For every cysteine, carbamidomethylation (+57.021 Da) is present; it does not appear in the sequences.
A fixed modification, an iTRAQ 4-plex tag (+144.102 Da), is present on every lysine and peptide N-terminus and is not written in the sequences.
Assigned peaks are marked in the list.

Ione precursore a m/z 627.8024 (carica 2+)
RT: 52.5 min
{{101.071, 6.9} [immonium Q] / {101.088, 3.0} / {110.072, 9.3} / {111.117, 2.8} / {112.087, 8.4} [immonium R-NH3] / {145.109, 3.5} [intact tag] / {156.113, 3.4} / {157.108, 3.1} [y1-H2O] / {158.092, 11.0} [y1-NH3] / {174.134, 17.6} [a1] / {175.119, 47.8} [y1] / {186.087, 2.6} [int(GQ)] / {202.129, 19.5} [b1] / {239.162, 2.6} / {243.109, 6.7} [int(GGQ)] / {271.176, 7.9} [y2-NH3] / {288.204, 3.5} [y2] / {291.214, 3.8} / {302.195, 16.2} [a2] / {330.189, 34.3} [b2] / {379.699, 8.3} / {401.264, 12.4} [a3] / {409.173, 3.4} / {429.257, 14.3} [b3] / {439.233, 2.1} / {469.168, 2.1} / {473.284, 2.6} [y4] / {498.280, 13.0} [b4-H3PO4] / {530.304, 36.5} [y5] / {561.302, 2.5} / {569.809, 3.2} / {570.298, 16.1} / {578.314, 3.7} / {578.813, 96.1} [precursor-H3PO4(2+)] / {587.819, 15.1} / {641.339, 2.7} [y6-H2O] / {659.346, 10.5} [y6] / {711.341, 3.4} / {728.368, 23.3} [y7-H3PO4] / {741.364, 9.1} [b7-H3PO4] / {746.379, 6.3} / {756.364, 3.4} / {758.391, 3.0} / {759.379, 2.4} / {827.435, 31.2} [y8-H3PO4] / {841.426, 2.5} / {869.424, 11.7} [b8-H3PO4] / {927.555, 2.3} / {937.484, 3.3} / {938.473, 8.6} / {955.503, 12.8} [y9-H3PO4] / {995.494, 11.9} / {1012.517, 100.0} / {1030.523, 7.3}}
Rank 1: GQVS(+79.97)EGGQLR - confident
Modifications: phosphorylation on S4 | Elemental formula: C45[13C]3H84N16[15N]O20P | Calculated monoisotopic mass: 1253.5887 Da | Precursor mass error: +1.2 ppm | Protein: Sorting nexin-27 (Snx27, Q3UHD6) | Position in protein: 57-66 | Order not fixed by the main ion series: G7-Q8

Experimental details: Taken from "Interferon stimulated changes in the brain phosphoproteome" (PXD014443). The sample originates from Mus musculus. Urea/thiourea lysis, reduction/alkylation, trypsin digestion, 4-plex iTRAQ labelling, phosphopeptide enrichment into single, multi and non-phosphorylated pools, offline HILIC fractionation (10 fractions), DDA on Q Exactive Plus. Sample details: material: primary astrocytes; extract: singly phosphorylated peptides; fraction: 2. Proteins were cut into peptides with trypsin.